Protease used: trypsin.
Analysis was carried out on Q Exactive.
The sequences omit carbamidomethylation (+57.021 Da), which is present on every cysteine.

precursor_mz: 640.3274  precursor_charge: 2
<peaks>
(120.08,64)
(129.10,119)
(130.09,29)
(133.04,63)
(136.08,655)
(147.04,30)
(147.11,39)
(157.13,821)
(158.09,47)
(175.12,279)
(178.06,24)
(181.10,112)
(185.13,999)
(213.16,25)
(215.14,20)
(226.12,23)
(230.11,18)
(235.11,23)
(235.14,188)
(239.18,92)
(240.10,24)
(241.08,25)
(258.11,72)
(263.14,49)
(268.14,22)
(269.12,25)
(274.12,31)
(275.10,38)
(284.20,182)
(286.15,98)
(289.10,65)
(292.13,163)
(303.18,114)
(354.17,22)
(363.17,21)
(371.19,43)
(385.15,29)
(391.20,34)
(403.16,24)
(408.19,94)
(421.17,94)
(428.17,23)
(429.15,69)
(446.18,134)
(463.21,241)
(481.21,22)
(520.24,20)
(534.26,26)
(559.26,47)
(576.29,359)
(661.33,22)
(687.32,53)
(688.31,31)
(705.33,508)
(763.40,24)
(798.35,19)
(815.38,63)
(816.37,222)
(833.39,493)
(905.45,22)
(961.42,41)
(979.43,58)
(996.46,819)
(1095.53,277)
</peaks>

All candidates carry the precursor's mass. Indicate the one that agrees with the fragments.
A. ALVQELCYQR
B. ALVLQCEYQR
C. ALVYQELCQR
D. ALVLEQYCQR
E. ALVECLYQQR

C, namely ALVYQELCQR. b and y ions matched: 6 for A, 6 for B, 10 for C, 7 for D and 6 for E.

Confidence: confident, 99%
Fragment ions: 133.04 [immonium C(cam)]; 136.08 [immonium Y]; 157.13 [a2]; 158.09 [y1-NH3]; 175.12 [y1]; 185.13 [b2]; 213.16 [int. LV]; 230.11 [int. QE-CO]; 235.14 [int. VY-CO]; 240.10 [int. QE-H2O]; 258.11 [int. QE]; 263.14 [int. VY]; 274.12 [int. LC]; 284.20 [b3]; 286.15 [y2-NH3]; 289.10 [int. CQ]; 292.13 [int. YQ]; 303.18 [y2]; 371.19 [int. QEL]; 385.15 [int. ELC-H2O]; 391.20 [int. VYQ]; 403.16 [int. ELC]; 408.19 [y6-H2O++]; 421.17 [int. YQE]; 446.18 [y3-NH3]; 463.21 [y3]; 520.24 [int. VYQE]; 534.26 [int. YQEL]; 559.26 [y4-NH3]; 576.29 [y4]; 688.31 [y5-NH3]; 705.33 [y5]; 815.38 [y6-H2O]; 816.37 [y6-NH3]; 833.39 [y6]; 979.43 [y7-NH3]; 996.46 [y7]; 1095.53 [y8]